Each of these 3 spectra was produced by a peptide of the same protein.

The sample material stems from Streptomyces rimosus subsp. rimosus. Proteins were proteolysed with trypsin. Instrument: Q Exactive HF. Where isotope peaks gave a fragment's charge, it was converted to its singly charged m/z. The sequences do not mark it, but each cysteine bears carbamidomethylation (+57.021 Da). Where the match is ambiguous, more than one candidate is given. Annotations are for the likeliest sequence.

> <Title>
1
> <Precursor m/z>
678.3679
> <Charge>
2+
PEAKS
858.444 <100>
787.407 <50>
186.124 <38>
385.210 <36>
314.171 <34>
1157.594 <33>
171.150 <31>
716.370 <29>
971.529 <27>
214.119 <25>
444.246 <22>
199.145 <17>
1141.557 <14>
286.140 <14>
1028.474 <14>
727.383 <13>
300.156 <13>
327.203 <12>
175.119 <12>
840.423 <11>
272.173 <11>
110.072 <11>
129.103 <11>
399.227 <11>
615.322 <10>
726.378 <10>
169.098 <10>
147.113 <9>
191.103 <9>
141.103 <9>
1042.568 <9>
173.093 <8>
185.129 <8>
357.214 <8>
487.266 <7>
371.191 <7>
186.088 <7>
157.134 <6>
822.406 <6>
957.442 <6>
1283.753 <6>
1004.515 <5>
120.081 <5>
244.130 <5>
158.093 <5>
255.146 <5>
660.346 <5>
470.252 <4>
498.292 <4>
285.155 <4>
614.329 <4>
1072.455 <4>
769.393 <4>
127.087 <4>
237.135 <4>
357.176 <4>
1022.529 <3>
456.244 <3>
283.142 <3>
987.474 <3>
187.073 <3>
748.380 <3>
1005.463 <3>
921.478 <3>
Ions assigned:
* 175.12 = y1
* 272.17 = y2
* 487.27 = y4
* 615.32 = y5
* 716.37 = y6
* 787.41 = y7
* 858.44 = y8
* 971.53 = y9
* 1042.57 = y10
* 1157.59 = y11
* 199.15 = b2
* 314.17 = b3
* 385.21 = b4
* 498.29 = b5
* 158.09 = y1-NH3
* 255.15 = y2-NH3
* 769.39 = y7-H2O
* 171.15 = a2
* 357.21 = a4
* 157.13 = AI-CO internal
* 173.09 = AT internal
* 185.13 = AI internal
* 187.07 = DA internal
* 244.13 = AAT internal
* 286.14 = VDA internal
* 300.16 = DAI internal
* 327.20 = AIAA internal
* 371.19 = DAIA internal
* 399.23 = VDAI internal
First choice: VVDAIAATQTNPR (confidence 99%)

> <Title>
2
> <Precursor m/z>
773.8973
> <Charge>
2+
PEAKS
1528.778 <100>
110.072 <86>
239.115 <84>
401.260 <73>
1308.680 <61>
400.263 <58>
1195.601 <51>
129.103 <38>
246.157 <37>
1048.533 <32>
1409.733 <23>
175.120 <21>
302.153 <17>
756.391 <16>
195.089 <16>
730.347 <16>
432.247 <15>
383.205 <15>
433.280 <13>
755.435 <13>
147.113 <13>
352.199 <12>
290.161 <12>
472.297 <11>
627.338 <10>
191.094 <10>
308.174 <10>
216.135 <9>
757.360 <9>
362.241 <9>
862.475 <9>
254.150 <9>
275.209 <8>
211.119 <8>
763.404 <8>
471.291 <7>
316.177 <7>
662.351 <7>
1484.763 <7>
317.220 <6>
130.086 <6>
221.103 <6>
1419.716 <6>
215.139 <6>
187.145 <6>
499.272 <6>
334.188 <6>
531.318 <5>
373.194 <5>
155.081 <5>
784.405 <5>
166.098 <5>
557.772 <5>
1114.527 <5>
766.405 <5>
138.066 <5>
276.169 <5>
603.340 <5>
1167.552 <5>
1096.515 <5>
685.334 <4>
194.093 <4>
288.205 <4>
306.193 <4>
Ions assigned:
* 147.11 = y1
* 275.21 = y2
* 362.24 = y3
* 433.28 = y4
* 662.35 = y6
* 763.40 = y7
* 862.48 = y8
* 1048.53 = y10
* 1195.60 = y11
* 1308.68 = y12
* 1409.73 = y13
* 239.12 = b2
* 352.20 = b3
* 499.27 = b4
* 685.33 = b6
* 784.41 = b7
* 1114.53 = b10
* 557.77 = b10++
* 129.10 = y1-H2O
* 130.09 = y1-NH3
* 373.19 = y7-H2O++
* 221.10 = b2-H2O
* 334.19 = b3-H2O
* 1096.52 = b10-H2O
* 1167.55 = b11-H2O
* 211.12 = a2
* 187.15 = TI-CO internal
* 215.14 = TI internal
* 216.14 = SK internal
* 110.07 = imm. H
First choice: HTIFGEVTNDASKK (confidence 99%)

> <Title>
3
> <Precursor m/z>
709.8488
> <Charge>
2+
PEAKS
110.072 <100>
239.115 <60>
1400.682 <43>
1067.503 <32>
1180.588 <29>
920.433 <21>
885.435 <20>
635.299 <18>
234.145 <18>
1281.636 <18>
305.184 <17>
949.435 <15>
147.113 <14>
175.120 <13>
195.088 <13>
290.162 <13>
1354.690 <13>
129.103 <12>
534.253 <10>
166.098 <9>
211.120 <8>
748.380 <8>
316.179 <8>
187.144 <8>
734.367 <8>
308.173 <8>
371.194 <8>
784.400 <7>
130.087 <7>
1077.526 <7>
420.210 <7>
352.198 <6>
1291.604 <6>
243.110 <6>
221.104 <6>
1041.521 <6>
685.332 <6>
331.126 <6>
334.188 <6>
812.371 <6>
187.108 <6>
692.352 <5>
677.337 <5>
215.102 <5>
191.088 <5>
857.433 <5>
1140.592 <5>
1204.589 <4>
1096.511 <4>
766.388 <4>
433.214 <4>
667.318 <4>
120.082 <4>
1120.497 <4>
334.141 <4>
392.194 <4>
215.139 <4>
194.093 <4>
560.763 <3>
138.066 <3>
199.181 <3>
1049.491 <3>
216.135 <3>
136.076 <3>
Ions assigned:
* 147.11 = y1
* 234.15 = y2
* 305.18 = y3
* 420.21 = y4
* 534.25 = y5
* 635.30 = y6
* 734.37 = y7
* 920.43 = y9
* 1067.50 = y10
* 1180.59 = y11
* 1281.64 = y12
* 239.12 = b2
* 352.20 = b3
* 685.33 = b6
* 784.40 = b7
* 129.10 = y1-H2O
* 130.09 = y1-NH3
* 216.14 = y2-H2O
* 1049.49 = y10-H2O
* 221.10 = b2-H2O
* 334.19 = b3-H2O
* 667.32 = b6-H2O
* 766.39 = b7-H2O
* 1096.51 = b10-H2O
* 211.12 = a2
* 187.14 = TI-CO internal
* 215.14 = TI internal
* 331.13 = TND internal
* 334.14 = FGE internal
* 110.07 = imm. H
* 120.08 = imm. F
First choice: HTIFGEVTNDASK (confidence 99%)

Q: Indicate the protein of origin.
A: Peptidyl-prolyl cis-trans isomerase (cypB, A0ABY3Z7H8).

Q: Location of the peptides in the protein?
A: HTIFGEVTNDASK (131-143), HTIFGEVTNDASKK (131-144), VVDAIAATQTNPR (145-157).

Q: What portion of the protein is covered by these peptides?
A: Coverage 15% (27/175 residues).